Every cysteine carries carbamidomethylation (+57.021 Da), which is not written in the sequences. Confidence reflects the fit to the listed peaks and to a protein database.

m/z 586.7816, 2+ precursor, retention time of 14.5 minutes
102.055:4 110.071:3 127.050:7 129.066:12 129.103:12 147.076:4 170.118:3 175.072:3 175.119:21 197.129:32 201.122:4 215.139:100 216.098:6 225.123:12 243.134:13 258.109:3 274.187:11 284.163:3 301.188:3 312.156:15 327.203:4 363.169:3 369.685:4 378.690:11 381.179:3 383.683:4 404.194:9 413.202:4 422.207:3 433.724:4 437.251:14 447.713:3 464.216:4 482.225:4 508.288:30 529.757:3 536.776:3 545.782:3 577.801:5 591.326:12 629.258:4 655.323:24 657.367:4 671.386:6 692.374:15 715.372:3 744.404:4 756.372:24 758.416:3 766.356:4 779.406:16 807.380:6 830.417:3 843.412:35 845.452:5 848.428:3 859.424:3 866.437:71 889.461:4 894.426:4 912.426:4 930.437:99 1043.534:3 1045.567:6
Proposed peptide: EISSTM[Oxidation]AYVR - 0.99
Modified residues: oxidation on M6 | Molecular formula: C49H81N13O18S | Intensity explained: 69% | Bond coverage: 8 of 9 | Taxon: Vibrio cholerae | Observed mass: 1171.549 Da | Order taken from the database: E1-I2
Ion assignments:
a1+: 102.055
int. SS-CO: 147.076
int. SS: 175.072
y1+: 175.119
int. IS: 201.122
a2+: 215.139
b2-H2O+: 225.123
b2+: 243.134
y2+: 274.187
b3-H2O+: 312.156
y6-H2O++: 369.685
y6++: 378.690
y7-H2O++: 413.202
y7++: 422.207
y3+: 437.251
y4+: 508.288
y5-CH4SO+: 591.326
y5+: 655.323
y6-CH4SO+: 692.374
y6+: 756.372
y7-CH4SO+: 779.406
y8-CH4SO+: 866.437
y8-H2O+: 912.426
y8+: 930.437

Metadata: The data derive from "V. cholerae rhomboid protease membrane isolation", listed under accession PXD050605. The sample comes from Vibrio cholerae O1 biovar El Tor str. N16961. The sample: strain: N16961; material: membrane fraction; fraction: gel band 10. The proteins underwent trypsin digestion. Instrument of acquisition: Orbitrap Fusion Lumos.